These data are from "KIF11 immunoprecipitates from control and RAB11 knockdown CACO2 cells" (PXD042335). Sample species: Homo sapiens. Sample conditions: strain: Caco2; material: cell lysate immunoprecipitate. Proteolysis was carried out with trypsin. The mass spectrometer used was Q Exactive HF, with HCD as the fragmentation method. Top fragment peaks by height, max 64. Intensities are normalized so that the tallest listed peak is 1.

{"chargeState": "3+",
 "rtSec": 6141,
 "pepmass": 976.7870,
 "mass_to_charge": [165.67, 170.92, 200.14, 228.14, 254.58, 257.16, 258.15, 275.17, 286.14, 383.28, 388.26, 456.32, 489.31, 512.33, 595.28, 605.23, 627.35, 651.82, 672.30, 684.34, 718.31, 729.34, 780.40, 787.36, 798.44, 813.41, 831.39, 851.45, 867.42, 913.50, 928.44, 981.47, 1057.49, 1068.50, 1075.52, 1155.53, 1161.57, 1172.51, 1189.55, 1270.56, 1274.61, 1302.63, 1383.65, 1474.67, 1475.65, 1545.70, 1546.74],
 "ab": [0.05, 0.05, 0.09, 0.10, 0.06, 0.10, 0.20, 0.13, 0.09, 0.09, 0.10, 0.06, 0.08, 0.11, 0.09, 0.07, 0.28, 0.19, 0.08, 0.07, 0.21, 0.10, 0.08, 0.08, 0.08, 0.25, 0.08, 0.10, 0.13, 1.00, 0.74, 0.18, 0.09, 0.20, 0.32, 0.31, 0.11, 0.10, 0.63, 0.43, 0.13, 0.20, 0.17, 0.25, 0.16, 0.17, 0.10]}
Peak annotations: y2 = 275.17, y3 = 388.26, y4 = 489.31, y6 = 780.40, y7 = 867.42, y8 = 981.47, y9 = 1068.50, y10 = 1155.53, y11 = 1270.56, y12 = 1383.65, b3 = 383.28, b4 = 512.33, b5 = 627.35, b7 = 813.41, b8 = 928.44, b9 = 1075.52, b10 = 1189.55, b10++ = 595.28, b11 = 1302.63, b11++ = 651.82, b13 = 1474.67, b14 = 1545.70, y2-H2O = 257.16, y2-NH3 = 258.15, b9-H2O = 1057.49, b10-NH3 = 1172.51, b13-NH3++ = 729.34, internal NL-CO = 200.14, internal NL = 228.14, internal LGD = 286.14
Likeliest peptide: RLLEDGEDFNLGDALDSSNSM(diox)QTIQK (0.85)
PTMs: dioxidation on M21
Elemental formula: C120H194N34O49S
Share of listed intensity explained: 71%
Backbone bonds with an ion: 19 of 25
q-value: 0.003
Source protein: Keratin, type I cytoskeletal 18 (KRT18, P05783)
Residues: 382-407
Precursor neutral mass: 2927.339 Da
Order taken from the database: R1-L3, G6-E7, G12-D13, M21-Q22, Q25-K26